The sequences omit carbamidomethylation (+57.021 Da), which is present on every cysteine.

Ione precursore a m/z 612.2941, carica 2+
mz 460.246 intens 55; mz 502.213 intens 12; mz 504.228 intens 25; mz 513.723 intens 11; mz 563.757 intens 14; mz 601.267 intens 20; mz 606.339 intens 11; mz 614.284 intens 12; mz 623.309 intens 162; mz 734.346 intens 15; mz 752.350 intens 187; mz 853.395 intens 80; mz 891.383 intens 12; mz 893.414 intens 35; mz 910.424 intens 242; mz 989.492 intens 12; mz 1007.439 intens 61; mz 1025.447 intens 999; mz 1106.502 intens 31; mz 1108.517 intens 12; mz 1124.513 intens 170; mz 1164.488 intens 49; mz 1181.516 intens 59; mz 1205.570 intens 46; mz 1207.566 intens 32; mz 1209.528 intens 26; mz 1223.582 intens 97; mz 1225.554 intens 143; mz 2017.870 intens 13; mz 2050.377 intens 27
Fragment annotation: [(460.246, "y4"), (623.309, "y5 +Y"), (752.350, "y6 +E"), (853.395, "y7 +T"), (910.424, "y8 +G"), (1025.447, "y9 +D"), (1124.513, "y10 +V"), (601.267, "b6"), (734.346, "y6-H2O"), (1007.439, "y9-H2O"), (504.228, "y9-H2O²⁺"), (1106.502, "y10-H2O"), (1223.582, "prec")]
Suggested sequence: VVDGTEYGEVR (confidence 0.99)
PTMs: none; Precursor error: -7.6 ppm; Intensity explained: 80%; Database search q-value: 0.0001; Observed mass: 1222.574 Da

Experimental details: Biological source: Periconia digitata. Sample details: strain: Y3 (CNCM I-4278); material: mycelium. Digest: trypsin. Instrument | timsTOF Pro.